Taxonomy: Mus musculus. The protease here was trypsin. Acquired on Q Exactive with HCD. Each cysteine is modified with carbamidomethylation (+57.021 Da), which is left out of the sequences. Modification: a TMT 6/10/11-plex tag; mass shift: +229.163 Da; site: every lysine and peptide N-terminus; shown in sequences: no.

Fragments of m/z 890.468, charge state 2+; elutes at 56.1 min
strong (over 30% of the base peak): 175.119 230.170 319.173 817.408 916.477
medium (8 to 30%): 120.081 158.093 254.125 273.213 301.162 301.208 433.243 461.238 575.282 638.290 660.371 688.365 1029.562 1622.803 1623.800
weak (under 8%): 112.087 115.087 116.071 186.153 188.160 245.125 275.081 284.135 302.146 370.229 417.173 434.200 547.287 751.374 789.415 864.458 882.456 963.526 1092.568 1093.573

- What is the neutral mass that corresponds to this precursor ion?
  It is 1778.921 Da, since (m/z − 1.00728) × 2 gives that value.

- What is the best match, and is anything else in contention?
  {"ACNLEVILGFDGSR": "99%"}

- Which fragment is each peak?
  y1+ 175.12
y3+ 319.17
y4+ 434.20
y6+ 638.29
y7+ 751.37
y8+ 864.46
y9+ 963.53
y10+ 1092.57
b1+ 301.21
b2+ 461.24
b3+ 575.28
b4+ 688.37
b5+ 817.41
b6+ 916.48
b7+ 1029.56
y1-NH3+ 158.09
y2-NH3+ 245.13
y3-H2O+ 301.16
y3-NH3+ 302.15
y4-NH3+ 417.17
a1+ 273.21
a2+ 433.24
a3+ 547.29
a4+ 660.37
a5+ 789.42
internal-CN 275.08
immonium R-NH3 112.09
immonium F 120.08
whole tag 230.17
y10+ iso1 1093.57